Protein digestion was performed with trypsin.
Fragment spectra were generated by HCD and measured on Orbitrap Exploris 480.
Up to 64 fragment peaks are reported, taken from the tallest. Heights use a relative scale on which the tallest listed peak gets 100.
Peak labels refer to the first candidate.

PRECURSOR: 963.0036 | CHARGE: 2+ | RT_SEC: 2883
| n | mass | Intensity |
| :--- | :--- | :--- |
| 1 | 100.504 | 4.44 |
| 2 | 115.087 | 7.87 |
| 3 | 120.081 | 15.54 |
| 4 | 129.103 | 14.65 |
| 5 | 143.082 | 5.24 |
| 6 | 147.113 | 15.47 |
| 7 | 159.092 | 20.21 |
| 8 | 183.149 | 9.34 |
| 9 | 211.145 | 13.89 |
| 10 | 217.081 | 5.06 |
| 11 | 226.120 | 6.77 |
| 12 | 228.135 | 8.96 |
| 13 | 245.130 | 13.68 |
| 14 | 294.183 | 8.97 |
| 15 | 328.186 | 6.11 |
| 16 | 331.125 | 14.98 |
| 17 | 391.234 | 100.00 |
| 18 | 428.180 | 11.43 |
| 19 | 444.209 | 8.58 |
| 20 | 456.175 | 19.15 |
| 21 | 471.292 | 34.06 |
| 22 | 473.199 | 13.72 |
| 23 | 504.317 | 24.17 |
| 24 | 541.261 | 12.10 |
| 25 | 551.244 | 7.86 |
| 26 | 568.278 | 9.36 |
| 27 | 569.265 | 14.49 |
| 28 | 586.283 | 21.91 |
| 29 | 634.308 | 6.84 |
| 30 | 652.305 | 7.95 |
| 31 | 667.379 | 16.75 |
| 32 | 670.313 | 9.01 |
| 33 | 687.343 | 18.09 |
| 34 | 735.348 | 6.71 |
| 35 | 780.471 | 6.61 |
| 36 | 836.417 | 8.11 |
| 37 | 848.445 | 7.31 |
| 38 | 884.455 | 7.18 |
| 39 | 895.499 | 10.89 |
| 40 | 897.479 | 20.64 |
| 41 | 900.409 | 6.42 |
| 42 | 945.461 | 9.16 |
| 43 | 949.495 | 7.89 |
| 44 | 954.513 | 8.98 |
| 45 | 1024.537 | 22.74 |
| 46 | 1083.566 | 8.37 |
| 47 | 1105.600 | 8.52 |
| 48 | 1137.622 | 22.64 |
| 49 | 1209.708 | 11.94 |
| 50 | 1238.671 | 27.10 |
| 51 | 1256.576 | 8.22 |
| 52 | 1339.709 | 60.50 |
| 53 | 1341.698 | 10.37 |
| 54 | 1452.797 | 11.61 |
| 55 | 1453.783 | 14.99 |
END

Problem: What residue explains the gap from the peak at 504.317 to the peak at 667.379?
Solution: For a gap of 163.062, the match is tyrosine (Y), with residue mass 163.063.

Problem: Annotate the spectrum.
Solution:
y1 147.113
y2 294.183
y3 391.234
y4 504.317
y5 667.379
y6 780.471
y7 895.499
y8 1024.537
y9 1137.622
y10 1238.671
y11 1339.709
y12 1452.797
b2 143.082
b5 473.199
b6 586.283
b7 687.343
y1-H2O 129.103
b3-H2O 226.120
b5-NH3 456.175
b6-H2O 568.278
b6-NH3 569.265
b7-NH3 670.313
a2 115.087
int(LP-CO) 183.149
int(LP) 211.145
int(TD) 217.081
int(NL) 228.135
int(PF) 245.130
int(TDN) 331.125
int(TDNL) 444.209
immonium F 120.081

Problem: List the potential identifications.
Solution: AATDNLTTLEDIYLPFK
Probability correct: 99%

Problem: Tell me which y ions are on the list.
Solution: y1, y2, y3, y4, y5, y6, y7, y8, y9, y10, y11 and y12.